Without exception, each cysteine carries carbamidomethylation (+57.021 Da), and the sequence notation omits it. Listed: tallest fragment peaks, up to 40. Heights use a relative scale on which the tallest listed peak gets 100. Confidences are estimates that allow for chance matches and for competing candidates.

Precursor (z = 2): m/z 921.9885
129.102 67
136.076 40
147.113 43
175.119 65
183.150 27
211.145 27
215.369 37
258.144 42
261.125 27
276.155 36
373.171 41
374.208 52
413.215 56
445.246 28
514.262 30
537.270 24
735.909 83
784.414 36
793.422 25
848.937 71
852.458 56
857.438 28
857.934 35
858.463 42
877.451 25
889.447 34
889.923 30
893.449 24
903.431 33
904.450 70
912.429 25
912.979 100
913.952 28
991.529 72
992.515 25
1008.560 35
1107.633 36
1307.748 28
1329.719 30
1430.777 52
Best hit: SGLDYTVVRPGALTHEK, 99%
PTMs: none | Elemental formula: C81H131N23O26 | Theoretical neutral mass: 1841.9636 Da | Mass error: -0.6 ppm | Matched intensity: 59% | Backbone bonds with an ion: 10 of 16 | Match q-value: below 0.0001 | Source protein: NAD(P)-binding domain-containing protein (Esi_0087_0047, D7G863) | Residues: 204-220 | Observed mass: 1841.962 Da
Fragment annotation:
912.979,parent-H2O++
735.909,y13++
991.529,b9
848.937,b16++
129.102,y1-H2O
852.458,y8
413.215,y3
1430.777,b14
147.113,y1
258.144,b3
373.171,b4
136.076,immonium Y
1107.633,y10
784.414,b15++
276.155,y2
1008.560,y9
1329.719,b13
514.262,y4
1307.748,y12
793.422,y14++

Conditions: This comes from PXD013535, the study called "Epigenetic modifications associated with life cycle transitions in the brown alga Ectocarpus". Derived from Ectocarpus siliculosus. The sample: strain: Ec32; material: histones from isolated nuclei; extract: acid-extracted histones, SDS-PAGE gel band, protease digest. The protease here was trypsin. Peptides were fragmented with HCD and the spectra were recorded on Q Exactive HF-X.